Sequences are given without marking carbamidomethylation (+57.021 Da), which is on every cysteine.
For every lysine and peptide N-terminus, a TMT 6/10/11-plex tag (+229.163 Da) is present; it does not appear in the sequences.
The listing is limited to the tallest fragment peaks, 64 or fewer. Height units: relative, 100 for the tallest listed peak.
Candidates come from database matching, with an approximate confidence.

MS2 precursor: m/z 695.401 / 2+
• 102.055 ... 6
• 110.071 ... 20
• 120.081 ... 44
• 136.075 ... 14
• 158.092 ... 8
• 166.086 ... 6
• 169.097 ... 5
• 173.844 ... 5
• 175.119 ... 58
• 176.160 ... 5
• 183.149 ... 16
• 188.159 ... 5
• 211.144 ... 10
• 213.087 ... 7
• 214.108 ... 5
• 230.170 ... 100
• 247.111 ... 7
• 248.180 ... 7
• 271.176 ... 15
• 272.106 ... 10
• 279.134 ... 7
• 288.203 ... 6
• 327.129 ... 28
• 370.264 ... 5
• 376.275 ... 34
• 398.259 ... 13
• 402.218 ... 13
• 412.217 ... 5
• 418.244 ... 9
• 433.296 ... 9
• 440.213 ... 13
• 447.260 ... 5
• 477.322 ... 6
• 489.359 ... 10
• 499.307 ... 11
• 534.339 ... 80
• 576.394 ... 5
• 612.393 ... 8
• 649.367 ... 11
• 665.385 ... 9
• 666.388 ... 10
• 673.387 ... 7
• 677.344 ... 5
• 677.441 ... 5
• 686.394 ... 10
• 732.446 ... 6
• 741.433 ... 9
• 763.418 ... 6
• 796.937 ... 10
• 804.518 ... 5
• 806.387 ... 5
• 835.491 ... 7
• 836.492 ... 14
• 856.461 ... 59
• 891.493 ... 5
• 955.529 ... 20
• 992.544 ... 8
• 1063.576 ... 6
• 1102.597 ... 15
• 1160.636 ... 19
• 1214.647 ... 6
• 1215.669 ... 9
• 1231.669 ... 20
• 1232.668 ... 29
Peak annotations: 175.119 [y1], 288.203 [y2], 534.339 [y4], 649.367 [y5], 891.493 [y7], 992.544 [y8], 1063.576 [y9], 398.259 [b2], 499.307 [b3], 612.393 [b4], 741.433 [b5], 856.461 [b6], 955.529 [b7], 1102.597 [b8], 1215.669 [b9], 158.092 [y1-NH3], 271.176 [y2-NH3], 418.244 [y3-NH3], 370.264 [a2], 686.394 [prec-H2O++], 102.055 [imm(E)], 120.081 [imm(F)], 230.170 [intact tag]
Best hit: PATLEDVFLR
Confidence: 99%
Elemental formula: C61[13C]4H105N14[15N]O18 | Calculated monoisotopic mass: 1388.7867 Da | Share of listed intensity explained: 55% | Backbone bonds with an ion: 9 of 9 | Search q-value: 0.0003 | Order not fixed by the main ion series: none

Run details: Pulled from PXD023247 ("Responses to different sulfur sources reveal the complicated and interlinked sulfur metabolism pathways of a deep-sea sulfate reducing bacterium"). The analysed material came from Oceanidesulfovibrio marinus. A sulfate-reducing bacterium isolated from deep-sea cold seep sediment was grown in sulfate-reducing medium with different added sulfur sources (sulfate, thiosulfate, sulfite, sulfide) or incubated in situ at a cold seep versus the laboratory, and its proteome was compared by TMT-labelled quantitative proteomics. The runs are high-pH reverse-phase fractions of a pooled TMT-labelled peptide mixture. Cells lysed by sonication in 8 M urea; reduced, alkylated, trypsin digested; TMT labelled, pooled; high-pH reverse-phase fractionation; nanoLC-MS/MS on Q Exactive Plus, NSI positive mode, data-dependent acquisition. The sample: run type: fraction series; strain: CS1; material: cells. Protein cleavage by trypsin. Peptides were fragmented with HCD and the spectra were recorded on Q Exactive Plus.